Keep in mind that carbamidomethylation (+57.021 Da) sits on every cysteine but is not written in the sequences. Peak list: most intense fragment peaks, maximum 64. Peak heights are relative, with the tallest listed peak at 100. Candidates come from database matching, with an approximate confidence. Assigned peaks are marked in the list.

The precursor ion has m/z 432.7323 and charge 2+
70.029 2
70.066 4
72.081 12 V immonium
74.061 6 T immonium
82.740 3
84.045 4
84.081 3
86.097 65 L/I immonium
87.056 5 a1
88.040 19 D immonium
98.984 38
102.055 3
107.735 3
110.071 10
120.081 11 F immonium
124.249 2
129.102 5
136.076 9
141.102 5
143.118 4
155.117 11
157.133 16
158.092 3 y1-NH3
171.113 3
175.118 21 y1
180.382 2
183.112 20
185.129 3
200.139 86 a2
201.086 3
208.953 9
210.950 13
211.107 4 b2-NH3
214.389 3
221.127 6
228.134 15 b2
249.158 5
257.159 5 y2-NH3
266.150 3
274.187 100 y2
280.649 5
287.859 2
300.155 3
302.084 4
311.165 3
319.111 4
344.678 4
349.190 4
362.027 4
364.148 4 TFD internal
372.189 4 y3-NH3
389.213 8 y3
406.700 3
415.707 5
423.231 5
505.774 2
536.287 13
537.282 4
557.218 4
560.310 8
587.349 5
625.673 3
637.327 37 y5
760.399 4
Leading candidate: NLTFDVR
How sure: firm
Chemical formula: C38H61N11O12
Calculated monoisotopic mass: 863.4501 Da
Explained intensity: 59%
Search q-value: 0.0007

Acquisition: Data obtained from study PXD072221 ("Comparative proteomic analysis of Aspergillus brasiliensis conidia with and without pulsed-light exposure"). The sample originates from Aspergillus brasiliensis CBS 101740. Shotgun proteomics compared Aspergillus brasiliensis conidia exposed to a high-fluence pulsed-light treatment (xenon lamp) with untreated conidia, to assess molecular alterations such as oxidative damage. Four biological replicates per condition, label-free. Proteins briefly migrated in SDS-PAGE, excised as a single band, cysteines alkylated, trypsin digested; label-free LC-MS/MS on a Q Exactive HF. Recorded for this sample: strain: CBS 101740; material: conidia; treatment: pulsed light; dose: 1.24 J/cm2. The protein sample was treated with trypsin for digestion. Analysis was carried out on Q Exactive HF.